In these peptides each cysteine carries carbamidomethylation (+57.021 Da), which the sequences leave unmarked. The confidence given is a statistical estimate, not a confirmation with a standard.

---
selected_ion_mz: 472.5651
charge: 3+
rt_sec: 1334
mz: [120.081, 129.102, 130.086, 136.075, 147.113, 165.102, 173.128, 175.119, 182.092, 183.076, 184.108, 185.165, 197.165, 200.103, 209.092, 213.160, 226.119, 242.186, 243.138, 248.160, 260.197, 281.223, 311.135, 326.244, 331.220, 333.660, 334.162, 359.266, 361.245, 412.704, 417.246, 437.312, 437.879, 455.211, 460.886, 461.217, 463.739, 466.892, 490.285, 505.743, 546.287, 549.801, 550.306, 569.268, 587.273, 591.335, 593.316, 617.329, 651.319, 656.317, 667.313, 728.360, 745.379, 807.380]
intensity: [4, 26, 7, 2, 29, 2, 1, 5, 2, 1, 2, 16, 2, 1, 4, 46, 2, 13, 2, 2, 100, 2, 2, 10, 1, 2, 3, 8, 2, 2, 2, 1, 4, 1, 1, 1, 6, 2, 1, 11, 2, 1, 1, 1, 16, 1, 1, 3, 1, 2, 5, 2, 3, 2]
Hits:
- NKYWSYNERR (fairly confident)
PTMs: none
Theoretical neutral mass: 1414.6742 Da
Precursor mass error: -0.5 ppm
Explained intensity: 12%
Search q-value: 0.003
From protein: Matrix metallopeptidase 30 (mmp30, A0A8C4EDA1)
Precursor neutral mass: 1414.673 Da
Marked peaks: y8^2+ = 587.273, y7^2+ = 505.743, y1 = 175.119, prec-NH3^3+ = 466.892, b2-NH3 = 226.119, imm Y = 136.075, y6-NH3 = 807.380, y6^2+ = 412.704, y9^2+ = 651.319, y2 = 331.220

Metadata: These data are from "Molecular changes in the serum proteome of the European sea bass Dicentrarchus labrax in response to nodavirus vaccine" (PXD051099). The sample material stems from Dicentrarchus labrax. Experimental condition: material: blood serum. Cleaved with trypsin. Instrument for these spectra: Orbitrap Exploris 480.